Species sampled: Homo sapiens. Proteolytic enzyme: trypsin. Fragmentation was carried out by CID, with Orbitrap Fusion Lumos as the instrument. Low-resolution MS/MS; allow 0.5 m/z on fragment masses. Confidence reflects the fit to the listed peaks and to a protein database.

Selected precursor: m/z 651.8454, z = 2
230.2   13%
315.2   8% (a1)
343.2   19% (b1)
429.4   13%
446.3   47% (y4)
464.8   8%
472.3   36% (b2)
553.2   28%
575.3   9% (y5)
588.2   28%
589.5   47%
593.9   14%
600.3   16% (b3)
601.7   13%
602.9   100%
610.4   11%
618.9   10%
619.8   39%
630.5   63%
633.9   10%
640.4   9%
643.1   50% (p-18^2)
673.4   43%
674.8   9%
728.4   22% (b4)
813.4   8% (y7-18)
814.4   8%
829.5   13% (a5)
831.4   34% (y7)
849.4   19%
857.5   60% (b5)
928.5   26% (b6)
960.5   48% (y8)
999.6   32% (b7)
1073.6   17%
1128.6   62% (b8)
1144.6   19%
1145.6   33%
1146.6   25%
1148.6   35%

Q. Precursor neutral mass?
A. Multiplying (m/z − 1.00728) by 2 gives a neutral mass of 1301.676 Da.

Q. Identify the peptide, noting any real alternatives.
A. [+229.1629]-LEQQEAAER
ID confidence: 0.99

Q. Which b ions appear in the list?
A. b1, b2, b3, b4, b5, b6, b7 and b8.

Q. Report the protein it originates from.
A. Leucine-rich repeat-containing protein 45 (LRRC45, Q96CN5), residues 346 to 354.